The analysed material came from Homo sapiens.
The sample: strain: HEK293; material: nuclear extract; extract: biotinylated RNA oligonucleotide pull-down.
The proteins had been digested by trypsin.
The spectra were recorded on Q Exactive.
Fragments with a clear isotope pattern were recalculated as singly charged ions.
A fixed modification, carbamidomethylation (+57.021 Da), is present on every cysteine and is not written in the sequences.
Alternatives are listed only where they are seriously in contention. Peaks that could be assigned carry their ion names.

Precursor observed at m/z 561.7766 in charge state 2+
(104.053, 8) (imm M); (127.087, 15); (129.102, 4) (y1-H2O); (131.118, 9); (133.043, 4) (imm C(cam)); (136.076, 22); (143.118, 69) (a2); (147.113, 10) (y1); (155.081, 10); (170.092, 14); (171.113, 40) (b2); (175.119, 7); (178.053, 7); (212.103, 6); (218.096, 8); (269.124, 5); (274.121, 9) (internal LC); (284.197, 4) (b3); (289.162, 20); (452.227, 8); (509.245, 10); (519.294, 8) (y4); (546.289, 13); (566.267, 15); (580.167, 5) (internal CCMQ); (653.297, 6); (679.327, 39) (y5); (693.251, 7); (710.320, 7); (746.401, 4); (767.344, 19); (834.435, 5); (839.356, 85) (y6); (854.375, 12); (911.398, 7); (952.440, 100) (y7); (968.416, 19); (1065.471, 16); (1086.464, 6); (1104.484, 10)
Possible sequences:
#1 AVLCCMQLK (very high, 99%)
Elemental formula: C46H83N13O13S3
Precursor error: -0.8 ppm
Bond coverage: 5 of 8
Protein match: Probable helicase with zinc finger domain (HELZ, P42694)
Position in protein: 97-105
Observed mass: 1121.539 Da